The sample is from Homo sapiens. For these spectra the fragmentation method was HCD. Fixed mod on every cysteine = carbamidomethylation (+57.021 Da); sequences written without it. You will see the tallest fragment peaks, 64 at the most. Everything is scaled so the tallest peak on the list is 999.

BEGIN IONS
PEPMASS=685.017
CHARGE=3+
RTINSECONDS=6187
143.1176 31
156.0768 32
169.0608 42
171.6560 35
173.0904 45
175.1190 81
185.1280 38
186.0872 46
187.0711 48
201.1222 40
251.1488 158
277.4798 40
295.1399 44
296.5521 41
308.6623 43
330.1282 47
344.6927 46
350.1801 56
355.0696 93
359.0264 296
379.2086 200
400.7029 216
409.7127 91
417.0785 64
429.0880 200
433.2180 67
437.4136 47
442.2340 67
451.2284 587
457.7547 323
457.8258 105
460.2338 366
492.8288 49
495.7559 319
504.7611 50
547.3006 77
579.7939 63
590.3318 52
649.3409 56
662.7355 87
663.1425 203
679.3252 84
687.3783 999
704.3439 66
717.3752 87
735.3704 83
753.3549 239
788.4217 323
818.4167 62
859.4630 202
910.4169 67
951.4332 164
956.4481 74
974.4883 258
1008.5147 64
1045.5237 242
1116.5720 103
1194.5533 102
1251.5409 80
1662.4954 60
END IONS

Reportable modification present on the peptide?
Negative.

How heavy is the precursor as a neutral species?
Computed: 2052.029 Da. Method: (m/z − 1.00728) × 3.

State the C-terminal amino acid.
R (arginine).

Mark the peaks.
* 687.3783 = y7
* 460.2338 = b10-H2O(2+)
* 788.4217 = y8
* 495.7559 = b11-H2O(2+)
* 974.4883 = y10
* 1045.5237 = y11
* 859.4630 = y9
* 379.2086 = b4
* 251.1488 = b2
* 1116.5720 = y12
* 1194.5533 = b13
* 409.7127 = b9-H2O(2+)
* 717.3752 = b8-H2O
* 735.3704 = b8
* 175.1190 = y1
* 547.3006 = b6
* 1008.5147 = b11
* 818.4167 = b9-H2O
* 590.3318 = y6
* 504.7611 = b11(2+)
* 187.0711 = int. AD
* 173.0904 = int. TA
* 308.6623 = b7-H2O(2+)
* 201.1222 = int. SL
* 185.1280 = int. LA

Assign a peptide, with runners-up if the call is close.
HLGAPASTTTAADATPSGSLAR (prob. 99%)